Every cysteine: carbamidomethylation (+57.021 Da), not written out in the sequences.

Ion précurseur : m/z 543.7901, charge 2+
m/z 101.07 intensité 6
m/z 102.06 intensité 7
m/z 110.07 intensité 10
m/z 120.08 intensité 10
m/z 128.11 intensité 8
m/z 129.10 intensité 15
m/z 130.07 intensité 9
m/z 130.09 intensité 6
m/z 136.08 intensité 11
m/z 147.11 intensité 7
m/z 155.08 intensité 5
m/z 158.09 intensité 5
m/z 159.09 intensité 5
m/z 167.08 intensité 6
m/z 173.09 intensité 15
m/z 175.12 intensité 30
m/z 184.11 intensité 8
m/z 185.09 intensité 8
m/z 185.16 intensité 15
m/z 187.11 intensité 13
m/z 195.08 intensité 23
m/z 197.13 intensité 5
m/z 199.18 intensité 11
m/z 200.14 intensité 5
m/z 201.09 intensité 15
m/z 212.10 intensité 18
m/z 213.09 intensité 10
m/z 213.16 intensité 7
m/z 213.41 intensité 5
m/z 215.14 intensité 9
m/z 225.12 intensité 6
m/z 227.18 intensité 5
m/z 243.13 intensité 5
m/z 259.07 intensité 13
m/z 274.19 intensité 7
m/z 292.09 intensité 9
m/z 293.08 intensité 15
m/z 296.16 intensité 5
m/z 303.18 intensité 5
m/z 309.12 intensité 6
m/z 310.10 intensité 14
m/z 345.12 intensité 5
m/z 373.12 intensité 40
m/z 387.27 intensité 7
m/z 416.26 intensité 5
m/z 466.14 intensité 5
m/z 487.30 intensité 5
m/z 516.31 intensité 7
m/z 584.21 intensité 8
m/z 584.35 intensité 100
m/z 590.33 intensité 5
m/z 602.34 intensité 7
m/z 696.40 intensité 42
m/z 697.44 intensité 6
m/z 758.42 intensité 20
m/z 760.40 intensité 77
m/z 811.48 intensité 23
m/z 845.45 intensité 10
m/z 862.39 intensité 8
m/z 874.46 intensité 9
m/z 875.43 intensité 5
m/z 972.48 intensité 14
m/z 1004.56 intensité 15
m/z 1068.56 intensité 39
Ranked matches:
#1 QM[Oxidation]NLPALQR (confidence 0.99)
Molecular formula: C45H79N15O14S
Precursor mass error: +0.4 ppm
Explained intensity: 30%
Backbone bonds with an ion: 7 of 8
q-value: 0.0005
Precursor neutral mass: 1085.566 Da
Order not shown by the fragments: Q1-M2
Peak annotations: 101.07 -> a1; 158.09 -> y1-NH3; 175.12 -> y1; 212.10 -> b2-CH4SO; 259.07 -> b2-NH3; 303.18 -> y2; 373.12 -> b3-NH3; 416.26 -> y3; 487.30 -> y4; 584.35 -> y5; 697.44 -> y6; 811.48 -> y7

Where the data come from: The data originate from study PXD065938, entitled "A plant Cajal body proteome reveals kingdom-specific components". The sample was prepared from Nicotiana benthamiana. The digestion used trypsin. Multiply charged fragments may be listed at their singly charged m/z, since the data were charge-deconvoluted.